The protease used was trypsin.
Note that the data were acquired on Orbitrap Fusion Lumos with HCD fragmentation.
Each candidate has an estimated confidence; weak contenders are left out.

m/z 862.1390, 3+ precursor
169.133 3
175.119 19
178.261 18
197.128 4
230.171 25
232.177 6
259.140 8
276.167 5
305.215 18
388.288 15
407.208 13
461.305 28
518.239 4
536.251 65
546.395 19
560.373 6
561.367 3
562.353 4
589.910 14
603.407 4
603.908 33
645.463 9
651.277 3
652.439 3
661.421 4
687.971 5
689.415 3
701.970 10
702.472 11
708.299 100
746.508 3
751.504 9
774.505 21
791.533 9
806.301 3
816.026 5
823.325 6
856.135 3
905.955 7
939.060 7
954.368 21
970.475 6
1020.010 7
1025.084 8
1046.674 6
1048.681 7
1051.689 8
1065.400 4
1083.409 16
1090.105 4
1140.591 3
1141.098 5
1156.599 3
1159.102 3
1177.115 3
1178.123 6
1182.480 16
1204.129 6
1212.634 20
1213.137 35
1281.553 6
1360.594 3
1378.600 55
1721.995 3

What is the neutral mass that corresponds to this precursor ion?
Computed: 2583.395 Da. Method: (m/z − 1.00728) × 3.

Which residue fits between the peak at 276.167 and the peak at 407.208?
The match is methionine (M): gap 131.041, residue mass 131.040.

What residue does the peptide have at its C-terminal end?
Arginine, i.e. R.

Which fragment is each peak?
175.119 [y1+], 276.167 [y2+], 407.208 [y3+], 536.251 [y4+], 651.277 [y5+], 708.299 [y6+], 823.325 [y7+], 954.368 [y8+], 1083.409 [y9+], 1182.480 [y10+], 1281.553 [y11+], 1378.600 [y12+], 905.955 [y13++], 970.475 [y14++], 1020.010 [y15++], 546.395 [b2+], 645.463 [b3+], 774.505 [b4+], 603.908 [b5++], 652.439 [b6++], 701.970 [b7++], 751.504 [b8++], 816.026 [b9++], 939.060 [b11++], 1025.084 [b13++], 259.140 [y2-NH3+], 518.239 [y4-H2O+], 806.301 [y7-NH3+], 1065.400 [y9-H2O+], 1360.594 [y12-H2O+], 746.508 [a4+], 856.135 [parent-H2O+++], 169.133 [internal-PV-CO], 197.128 [internal-PV], 562.353 [internal-EK[TMTpro]], 661.421 [internal-K[TMTpro]VE], 305.215 [cleaved tag], 702.472 [b7++ isotope]

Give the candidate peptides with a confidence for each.
1. IK[TMTpro]VEK[TMTpro]PVVEMDGDEMTR (very strong, 99%)

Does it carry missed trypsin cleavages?
1, after K2.

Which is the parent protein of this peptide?
Isocitrate dehydrogenase [NADP], mitochondrial (Idh2, P54071), residues 44 to 60.

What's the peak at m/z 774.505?
m/z 774.505 is assigned as b4+, that is, the first 4 residues (IKVE), charge 1+.